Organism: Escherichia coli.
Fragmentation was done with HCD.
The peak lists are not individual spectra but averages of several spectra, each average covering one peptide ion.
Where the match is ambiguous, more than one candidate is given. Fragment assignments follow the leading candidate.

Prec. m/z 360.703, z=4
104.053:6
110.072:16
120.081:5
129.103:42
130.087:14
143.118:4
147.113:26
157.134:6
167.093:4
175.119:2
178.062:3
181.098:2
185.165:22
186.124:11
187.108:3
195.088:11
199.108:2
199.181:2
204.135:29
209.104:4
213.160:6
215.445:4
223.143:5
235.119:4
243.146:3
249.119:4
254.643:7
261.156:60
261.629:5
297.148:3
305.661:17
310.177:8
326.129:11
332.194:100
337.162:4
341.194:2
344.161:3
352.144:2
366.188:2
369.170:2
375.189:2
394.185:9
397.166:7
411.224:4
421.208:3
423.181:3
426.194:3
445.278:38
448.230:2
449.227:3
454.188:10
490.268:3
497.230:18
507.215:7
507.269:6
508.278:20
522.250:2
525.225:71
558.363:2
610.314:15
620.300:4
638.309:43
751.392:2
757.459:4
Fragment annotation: {"y1+ +K": 147.11, "y2+ +G": 204.14, "y3+ +G": 261.16, "y4+ +A": 332.19, "y5+ +I": 445.28, "y5++": 223.14, "y6+ +I": 558.36, "y9+ +AGA": 757.46, "b2+ +GK": 186.12, "y1-H2O+": 129.10, "y1-NH3+": 130.09, "y2-NH3+": 187.11, "y3-H2O+": 243.15, "internal-GH-CO": 167.09, "internal-GH": 195.09, "internal-HA": 209.10, "internal-HAGA": 337.16, "imm(M)": 104.05, "imm(H)": 110.07}
Proposed sequence: GKRM[Oxidation]GHAGAIIAGGK
Confidence: probable, 95%
Runners-up: n/a
Elemental formula: C60H106N22O17S; Cleavages seen: 8 of 14; Order taken from the database: G1-K2, R3-H6, A7-A9